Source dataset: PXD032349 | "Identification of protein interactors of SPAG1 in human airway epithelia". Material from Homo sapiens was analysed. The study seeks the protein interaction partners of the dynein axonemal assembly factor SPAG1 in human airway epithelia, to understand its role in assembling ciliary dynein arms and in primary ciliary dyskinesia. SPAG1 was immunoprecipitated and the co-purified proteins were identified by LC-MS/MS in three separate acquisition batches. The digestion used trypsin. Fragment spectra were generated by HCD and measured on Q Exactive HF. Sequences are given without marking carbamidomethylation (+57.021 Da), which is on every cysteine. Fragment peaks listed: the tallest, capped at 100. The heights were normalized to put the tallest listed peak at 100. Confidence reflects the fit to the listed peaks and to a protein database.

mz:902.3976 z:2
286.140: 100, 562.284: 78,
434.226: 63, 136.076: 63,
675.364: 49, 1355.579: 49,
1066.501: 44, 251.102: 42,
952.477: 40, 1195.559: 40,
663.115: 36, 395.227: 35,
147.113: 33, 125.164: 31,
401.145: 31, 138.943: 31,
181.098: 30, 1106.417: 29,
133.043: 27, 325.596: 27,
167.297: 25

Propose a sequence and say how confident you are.
VADYCENNYIQATDK (0.99)

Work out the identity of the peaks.
m/z 286.140: b3
m/z 562.284: y5
m/z 434.226: y4
m/z 136.076: Imm-Y
m/z 675.364: y6
m/z 1355.579: y11
m/z 1066.501: y9
m/z 952.477: y8
m/z 1195.559: y10
m/z 147.113: y1
m/z 133.043: Imm-C(cam)